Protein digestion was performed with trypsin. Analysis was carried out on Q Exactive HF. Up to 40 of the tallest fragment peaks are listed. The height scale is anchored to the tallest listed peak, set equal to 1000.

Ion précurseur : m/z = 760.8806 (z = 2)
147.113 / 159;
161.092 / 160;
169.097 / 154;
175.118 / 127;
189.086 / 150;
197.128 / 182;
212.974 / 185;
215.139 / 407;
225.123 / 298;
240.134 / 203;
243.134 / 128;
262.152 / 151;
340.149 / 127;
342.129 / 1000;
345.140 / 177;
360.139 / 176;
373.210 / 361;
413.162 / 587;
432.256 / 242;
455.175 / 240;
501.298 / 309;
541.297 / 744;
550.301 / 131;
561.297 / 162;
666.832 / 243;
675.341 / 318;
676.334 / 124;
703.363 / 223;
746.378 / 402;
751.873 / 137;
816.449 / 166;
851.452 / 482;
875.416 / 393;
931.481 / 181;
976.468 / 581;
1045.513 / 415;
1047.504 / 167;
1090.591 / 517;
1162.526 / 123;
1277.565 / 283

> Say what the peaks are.
147.113 is y1 | 161.092 is a2 | 189.086 is b2 | 345.140 is b4-H2O | 373.210 is y3 | 501.298 is y4 | 666.832 is y12^2+ | 703.363 is y6 | 751.873 is p-H2O^2+ | 816.449 is y7 | 931.481 is y8 | 1045.513 is y9

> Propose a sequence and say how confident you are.
TSSSLNDISDKPEK [90%]

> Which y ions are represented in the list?
y1, y3, y4, y6, y7, y8, y9 and y12.

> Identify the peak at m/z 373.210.
The identity of the m/z 373.210 peak is y3: the last 3 residues (PEK), charge 1+.